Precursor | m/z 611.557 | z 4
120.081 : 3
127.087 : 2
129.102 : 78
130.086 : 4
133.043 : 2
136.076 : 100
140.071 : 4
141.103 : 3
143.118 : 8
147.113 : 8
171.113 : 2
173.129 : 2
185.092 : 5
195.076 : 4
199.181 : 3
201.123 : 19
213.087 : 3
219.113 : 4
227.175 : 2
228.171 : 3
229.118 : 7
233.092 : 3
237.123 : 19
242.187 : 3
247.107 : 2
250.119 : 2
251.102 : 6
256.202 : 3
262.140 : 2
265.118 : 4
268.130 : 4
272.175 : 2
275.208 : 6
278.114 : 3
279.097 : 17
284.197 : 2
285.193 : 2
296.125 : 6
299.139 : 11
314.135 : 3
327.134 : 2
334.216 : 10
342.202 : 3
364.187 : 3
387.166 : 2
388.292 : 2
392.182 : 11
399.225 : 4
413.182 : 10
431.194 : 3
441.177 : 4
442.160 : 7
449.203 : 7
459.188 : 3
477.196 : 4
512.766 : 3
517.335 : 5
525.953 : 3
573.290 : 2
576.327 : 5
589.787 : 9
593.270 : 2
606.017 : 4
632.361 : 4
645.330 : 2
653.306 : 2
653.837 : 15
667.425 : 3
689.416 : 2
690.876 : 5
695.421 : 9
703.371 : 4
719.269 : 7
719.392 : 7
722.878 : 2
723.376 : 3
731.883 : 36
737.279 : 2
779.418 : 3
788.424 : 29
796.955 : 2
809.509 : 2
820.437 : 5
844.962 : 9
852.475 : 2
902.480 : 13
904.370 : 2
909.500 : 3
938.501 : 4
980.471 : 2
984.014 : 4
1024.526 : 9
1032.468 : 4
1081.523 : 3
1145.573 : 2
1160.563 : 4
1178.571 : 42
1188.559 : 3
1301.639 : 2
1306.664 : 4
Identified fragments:
| m/z | ion |
|---|---|
| 147.113 | y1 +K |
| 275.208 | y2 +K |
| 388.292 | y3 +L |
| 517.335 | y4 +E |
| 632.361 | y5 +D |
| 719.392 | y6 +S |
| 820.437 | y7 +T |
| 980.471 | y8 +C[Carbamidomethyl] |
| 1081.523 | y9 +T |
| 1178.571 | y10 +P |
| 589.787 | y10++ |
| 1306.664 | y11 +K |
| 653.837 | y11++ |
| 703.371 | y12++ +V |
| 731.883 | y13++ +G |
| 788.424 | y14++ +L |
| 525.953 | y14+++ |
| 844.962 | y15++ +I |
| 902.480 | y16++ +D |
| 984.014 | y17++ +Y |
| 213.087 | b2 +[Glu->pyro-Glu]-ET |
| 314.135 | b3 +T |
| 477.196 | b4 +Y |
| 129.102 | y1-H2O |
| 130.086 | y1-NH3 |
| 1160.563 | y10-H2O |
| 645.330 | y11-NH3++ |
| 722.878 | y13-H2O++ |
| 779.418 | y14-H2O++ |
| 195.076 | b2-H2O |
| 296.125 | b3-H2O |
| 459.188 | b4-H2O |
| 737.279 | b6-H2O |
| 723.376 | b13-H2O++ |
| 185.092 | a2 |
| 449.203 | a4 |
| 143.118 | int LG-CO |
| 171.113 | int LG |
| 199.181 | int IL-CO |
| 201.123 | int DI-CO |
| 227.175 | int IL |
| 228.171 | int VK |
| 229.118 | int DI |
| 237.123 | int TY-CO |
| 242.187 | int LK |
| 247.107 | int TY-H2O |
| 251.102 | int YD-CO |
| 265.118 | int TY |
| 279.097 | int YD |
| 284.197 | int ILG |
| 285.193 | int GVK |
| 299.139 | int YY-CO |
| 327.134 | int YY |
| 342.202 | int DIL |
| 392.182 | int YDI |
| 399.225 | int DILG |
| 442.160 | int YYD |
| 133.043 | imm C(cam) |
| 136.076 | imm Y |
Peptide: [Glu->pyro-Glu]-ETTYYDILGVKPTC[Carbamidomethyl]TSDELKK
P(correct): 0.70
Could also be: none of these (confidence 0.30)
Precursor neutral mass: 2442.199 Da

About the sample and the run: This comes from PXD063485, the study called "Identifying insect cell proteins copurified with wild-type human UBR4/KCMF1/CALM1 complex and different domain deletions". This sample is of Trichoplusia ni origin. Peptides were generated by digestion with trypsin. Peptides were fragmented with HCD and the spectra were recorded on Orbitrap Exploris 480.